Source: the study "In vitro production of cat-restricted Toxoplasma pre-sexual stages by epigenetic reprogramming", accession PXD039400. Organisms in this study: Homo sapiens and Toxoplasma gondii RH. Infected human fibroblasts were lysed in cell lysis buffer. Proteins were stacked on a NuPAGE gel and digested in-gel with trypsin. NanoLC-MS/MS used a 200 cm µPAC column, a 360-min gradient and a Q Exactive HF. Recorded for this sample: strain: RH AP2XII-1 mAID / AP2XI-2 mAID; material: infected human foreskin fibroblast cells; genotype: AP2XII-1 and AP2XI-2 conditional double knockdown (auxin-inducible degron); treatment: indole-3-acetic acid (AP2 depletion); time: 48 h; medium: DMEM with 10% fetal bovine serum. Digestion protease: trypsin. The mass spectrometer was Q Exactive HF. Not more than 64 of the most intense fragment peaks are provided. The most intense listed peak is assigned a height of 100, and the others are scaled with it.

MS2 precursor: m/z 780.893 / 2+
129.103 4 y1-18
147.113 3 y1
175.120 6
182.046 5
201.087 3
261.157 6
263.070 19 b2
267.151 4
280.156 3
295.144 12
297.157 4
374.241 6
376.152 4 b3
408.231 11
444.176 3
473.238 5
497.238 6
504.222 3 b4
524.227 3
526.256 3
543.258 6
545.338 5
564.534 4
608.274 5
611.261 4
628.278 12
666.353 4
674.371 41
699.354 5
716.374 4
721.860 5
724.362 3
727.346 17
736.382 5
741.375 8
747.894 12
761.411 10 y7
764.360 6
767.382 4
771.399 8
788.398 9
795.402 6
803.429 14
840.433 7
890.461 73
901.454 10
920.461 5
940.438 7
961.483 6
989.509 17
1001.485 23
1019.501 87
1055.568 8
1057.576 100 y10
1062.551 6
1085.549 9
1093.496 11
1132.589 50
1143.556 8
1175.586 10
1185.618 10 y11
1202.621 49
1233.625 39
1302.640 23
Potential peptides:
* DM[Oxidation]IQPAQAEMVLAK: 0.90
Mods: oxidation on M2; Calculated mass: 1559.7688 Da; Bond coverage: 5 of 13; From protein: HIT domain-containing protein (BN1205_103460, B9PP50); Species: Toxoplasma gondii
Another precursor seems to contribute: AEETLESEEASLVR, 2+, precursor 781.88. Ions: y1 = 175.120, b2 = 201.087, y5 = 545.338, y7 = 803.429, y8 = 890.461, y9 = 1019.501, y10 = 1132.589